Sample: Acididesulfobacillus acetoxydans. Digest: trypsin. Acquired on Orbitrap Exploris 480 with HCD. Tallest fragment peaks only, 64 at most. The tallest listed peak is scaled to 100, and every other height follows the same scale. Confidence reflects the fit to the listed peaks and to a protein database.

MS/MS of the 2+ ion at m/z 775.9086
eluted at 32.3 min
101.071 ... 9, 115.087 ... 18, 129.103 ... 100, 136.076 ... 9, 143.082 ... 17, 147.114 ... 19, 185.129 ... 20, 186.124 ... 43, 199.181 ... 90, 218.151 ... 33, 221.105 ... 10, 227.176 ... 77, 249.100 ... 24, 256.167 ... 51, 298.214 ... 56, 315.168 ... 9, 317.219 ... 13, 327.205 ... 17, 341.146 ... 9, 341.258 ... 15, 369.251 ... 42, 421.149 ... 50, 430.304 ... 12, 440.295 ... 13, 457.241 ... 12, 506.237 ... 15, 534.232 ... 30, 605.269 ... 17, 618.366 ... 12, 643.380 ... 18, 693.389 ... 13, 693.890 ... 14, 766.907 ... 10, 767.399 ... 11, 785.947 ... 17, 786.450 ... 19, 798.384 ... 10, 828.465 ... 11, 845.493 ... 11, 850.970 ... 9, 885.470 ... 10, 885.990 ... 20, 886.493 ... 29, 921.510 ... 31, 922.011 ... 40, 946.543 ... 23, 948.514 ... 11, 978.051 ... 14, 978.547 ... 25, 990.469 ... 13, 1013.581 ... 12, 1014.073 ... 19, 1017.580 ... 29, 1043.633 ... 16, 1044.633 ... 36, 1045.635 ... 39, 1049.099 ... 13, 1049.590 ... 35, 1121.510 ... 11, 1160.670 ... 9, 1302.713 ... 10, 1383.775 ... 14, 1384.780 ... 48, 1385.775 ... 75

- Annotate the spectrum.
  y1 +K (147.114); y2 +A (218.151); y4 +VL (430.304); y6 +GM (618.366); y8 +NL (845.493); y9 +T (946.543); y10 +A (1017.580); y13 +GDL (1302.713); b2 +[Gln->pyro-Glu]-QH (249.100); b4 +GD (421.149); b5 +L (534.232); b6 +A (605.269); b10 (990.469); b11 +M (1121.510); y1-H2O (129.103); y8-NH3 (828.465); a2 (221.105); a5 (506.237); precursor-H2O²⁺ (766.907); precursor-NH3²⁺ (767.399); imm(Q) (101.071)

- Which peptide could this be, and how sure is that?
  * [Gln->pyro-Glu]-QHGDLATNLGMVLAK: 0.98
Likely co-fragmented peptide: LLAALAAEGKPQDPLFQQIVAK, 3+, precursor 774.45. Ions: b2 (227.176); b3 (298.214); y3 (317.219); b4 (369.251); y9 (1043.633); y12 (1383.775)